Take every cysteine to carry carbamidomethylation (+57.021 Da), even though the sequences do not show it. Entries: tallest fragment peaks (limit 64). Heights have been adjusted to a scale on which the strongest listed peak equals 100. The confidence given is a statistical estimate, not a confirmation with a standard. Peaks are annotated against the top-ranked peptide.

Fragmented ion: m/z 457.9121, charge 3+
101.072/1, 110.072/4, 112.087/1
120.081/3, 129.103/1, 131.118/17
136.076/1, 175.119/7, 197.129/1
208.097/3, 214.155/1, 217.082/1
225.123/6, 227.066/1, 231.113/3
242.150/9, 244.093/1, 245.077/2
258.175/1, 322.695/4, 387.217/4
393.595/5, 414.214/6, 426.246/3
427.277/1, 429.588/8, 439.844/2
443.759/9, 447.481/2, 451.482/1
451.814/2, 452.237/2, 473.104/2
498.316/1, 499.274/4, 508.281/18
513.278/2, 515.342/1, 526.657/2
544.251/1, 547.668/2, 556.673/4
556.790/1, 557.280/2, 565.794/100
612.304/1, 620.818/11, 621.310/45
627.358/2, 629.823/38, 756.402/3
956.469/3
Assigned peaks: y1 +R (175.119) | y4 +ALR (515.342) | y4^2+ (258.175) | y5^2+ +E (322.695) | y6^2+ +E (387.217) | y7^2+ +I (443.759) | y8^2+ +E (508.281) | y9^2+ +D (565.794) | y10^2+ +Q (629.823) | b2 +LQ (242.150) | y3-NH3 (427.277) | y4-NH3 (498.316) | y5-NH3 (627.358) | y6-NH3 (756.402) | y8-H2O^2+ (499.274) | y9-H2O^2+ (556.790) | y9-NH3^2+ (557.280) | y10-H2O^2+ (620.818) | y10-NH3^2+ (621.310) | b2-NH3 (225.123) | a2 (214.155) | p-NH3^3+ (452.237) | internal DE-CO (217.082) | internal DE-H2O (227.066) | internal QD (244.093) | internal DE (245.077) | immonium Q (101.072) | immonium R-NH3 (112.087)
Best hit: LQDEIEEALRR (prob. 99%)
Modifications: none; Molecular formula: C57H98N18O21; Calculated monoisotopic mass: 1370.7154 Da; Mass error: -0.7 ppm; Measured neutral mass: 1370.714 Da; Order not fixed by the main ion series: A8-R10

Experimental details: Species: Homo sapiens. Deep site-specific mapping of SUMO2/3 acceptor lysines in human U2OS cells using a lysine-deficient (K0) SUMO enrichment strategy, with analysis of co-modification by phosphorylation and other PTMs. Replicate preparations in several series were analysed both unfractionated and as peptide fractions. Protein cleavage by trypsin. Ions fragmented via HCD.